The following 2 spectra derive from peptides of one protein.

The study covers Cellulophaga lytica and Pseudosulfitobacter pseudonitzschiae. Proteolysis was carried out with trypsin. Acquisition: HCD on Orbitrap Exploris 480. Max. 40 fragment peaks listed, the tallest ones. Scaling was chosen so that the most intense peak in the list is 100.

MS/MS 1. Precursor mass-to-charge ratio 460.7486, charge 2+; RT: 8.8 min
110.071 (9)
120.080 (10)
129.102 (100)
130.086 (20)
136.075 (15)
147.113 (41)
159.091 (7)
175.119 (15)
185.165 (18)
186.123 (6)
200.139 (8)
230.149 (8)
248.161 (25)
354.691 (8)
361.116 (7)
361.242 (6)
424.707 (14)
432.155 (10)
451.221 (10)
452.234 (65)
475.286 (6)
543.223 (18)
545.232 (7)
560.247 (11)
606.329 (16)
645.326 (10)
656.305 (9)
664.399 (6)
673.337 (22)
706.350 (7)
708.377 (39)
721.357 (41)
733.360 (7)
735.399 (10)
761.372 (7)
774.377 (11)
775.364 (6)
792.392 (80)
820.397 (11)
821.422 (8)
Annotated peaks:
  147.113 y1 +K
  248.161 y2 +T
  361.242 y3 +I
  475.286 y4 +N
  606.329 y5 +M
  721.357 y6 +D
  792.392 y7 +A
  200.139 b2 +KA
  560.247 b5 +DMN
  673.337 b6 +I
  774.377 b7 +T
  129.102 y1-H2O
  130.086 y1-NH3
  230.149 y2-H2O
  775.364 y7-NH3
  543.223 b5-NH3
  656.305 b6-NH3
  452.234 precursor-NH3^2
  361.116 internal DMN
  432.155 internal ADMN
Match: KADMNITK (99%)

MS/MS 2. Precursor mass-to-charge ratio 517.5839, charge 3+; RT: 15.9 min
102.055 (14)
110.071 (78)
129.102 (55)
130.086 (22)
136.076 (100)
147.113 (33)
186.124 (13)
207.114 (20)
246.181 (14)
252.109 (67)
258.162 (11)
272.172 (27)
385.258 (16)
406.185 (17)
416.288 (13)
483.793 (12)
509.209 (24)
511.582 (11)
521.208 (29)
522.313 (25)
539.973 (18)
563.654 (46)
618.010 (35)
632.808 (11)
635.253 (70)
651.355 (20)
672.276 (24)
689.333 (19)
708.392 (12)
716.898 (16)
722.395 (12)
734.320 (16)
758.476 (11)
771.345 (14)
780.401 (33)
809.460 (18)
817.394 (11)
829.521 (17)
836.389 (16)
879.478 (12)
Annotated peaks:
  272.172 y2 +PR
  385.258 y3 +I
  522.313 y4 +H
  651.355 y5 +E
  780.401 y6 +E
  879.478 y7 +V
  509.209 b4
  672.276 b5 +Y
  771.345 b6 +V
  511.582 precursor-H2O^3
  102.055 immonium E
  110.071 immonium H
  136.076 immonium Y
Match: HQNEYVEEHIPR (95%)
Probably mixed in: HNPGDNVYAGKDHTLHAKVDGIVK [z=5] - y1 147.113, y2 246.181, b2 252.109, b4 406.185, y4 416.288, b5 521.208, b6 635.253, b7 734.320, y7 758.476, y8 829.521

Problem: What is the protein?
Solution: Beta-lactamase domain protein (Celly_2208, F0RFQ4, Cellulophaga lytica).

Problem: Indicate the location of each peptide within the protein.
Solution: HQNEYVEEHIPR (280-291), KADMNITK (455-462).

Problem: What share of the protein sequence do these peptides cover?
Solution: Out of 469 residues, 20; that is 4%.